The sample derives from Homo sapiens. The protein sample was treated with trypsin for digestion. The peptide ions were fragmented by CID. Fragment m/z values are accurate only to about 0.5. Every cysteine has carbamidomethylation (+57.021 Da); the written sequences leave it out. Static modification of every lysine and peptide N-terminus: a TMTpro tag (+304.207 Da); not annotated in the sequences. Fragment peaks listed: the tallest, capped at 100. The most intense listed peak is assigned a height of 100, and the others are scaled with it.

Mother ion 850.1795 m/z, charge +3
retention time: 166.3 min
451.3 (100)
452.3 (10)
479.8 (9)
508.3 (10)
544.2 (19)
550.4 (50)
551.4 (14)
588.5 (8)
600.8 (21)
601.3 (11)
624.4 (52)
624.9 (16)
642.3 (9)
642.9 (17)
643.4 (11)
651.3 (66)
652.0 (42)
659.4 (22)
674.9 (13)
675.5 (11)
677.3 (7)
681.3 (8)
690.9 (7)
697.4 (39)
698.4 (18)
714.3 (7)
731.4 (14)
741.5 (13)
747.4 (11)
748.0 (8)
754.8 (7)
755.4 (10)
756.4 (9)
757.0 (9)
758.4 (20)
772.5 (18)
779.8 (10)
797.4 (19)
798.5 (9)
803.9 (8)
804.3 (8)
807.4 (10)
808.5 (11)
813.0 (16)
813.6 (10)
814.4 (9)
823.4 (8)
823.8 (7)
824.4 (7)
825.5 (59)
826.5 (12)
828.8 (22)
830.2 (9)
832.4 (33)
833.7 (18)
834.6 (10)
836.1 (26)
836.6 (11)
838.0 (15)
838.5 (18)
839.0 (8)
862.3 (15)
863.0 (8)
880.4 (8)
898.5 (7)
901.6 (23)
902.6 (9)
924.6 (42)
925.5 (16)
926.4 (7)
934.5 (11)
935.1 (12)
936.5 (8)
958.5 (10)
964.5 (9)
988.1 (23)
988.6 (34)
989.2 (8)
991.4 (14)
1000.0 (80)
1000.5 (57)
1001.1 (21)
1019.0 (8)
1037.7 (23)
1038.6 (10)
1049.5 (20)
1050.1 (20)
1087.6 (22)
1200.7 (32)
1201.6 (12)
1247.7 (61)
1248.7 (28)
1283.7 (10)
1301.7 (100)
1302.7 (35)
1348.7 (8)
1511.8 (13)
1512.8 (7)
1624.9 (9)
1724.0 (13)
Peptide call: GLLALEGELTPILVQM[+15.9949]VK, high, 99%
Mods: oxidation on M16; Error: -1.6 ppm; Intensity explained: 57%; Bonds covered: 13 of 17; Precursor neutral mass: 2547.517 Da
Annotation: 451.3 -> y1 | 452.3 -> y1 13C | 550.4 -> y2 | 551.4 -> y2 13C | 588.5 -> b3 | 600.8 -> b9++ | 624.4 -> y8++ | 651.3 -> b10++ | 659.4 -> b4 | 674.9 -> y9++ | 690.9 -> b11-H2O++ | 697.4 -> y3 | 698.4 -> y3 13C | 731.4 -> y10++ | 772.5 -> b5 | 803.9 -> b13-H2O++ | 813.0 -> b13++ | 825.5 -> y4 | 826.5 -> y4 13C | 901.6 -> b6 | 902.6 -> b6 13C | 924.6 -> y5 | 925.5 -> y5 13C | 936.5 -> y14-H2O++ | 1000.0 -> b16++ | 1037.7 -> y6 | 1038.6 -> y6 13C | 1050.1 -> b17++ | 1087.6 -> b8 | 1200.7 -> b9 | 1201.6 -> b9 13C | 1247.7 -> y8 | 1248.7 -> y8 13C | 1301.7 -> b10 | 1302.7 -> b10 13C | 1348.7 -> y9 | 1511.8 -> b12 | 1512.8 -> b12 13C | 1724.0 -> b14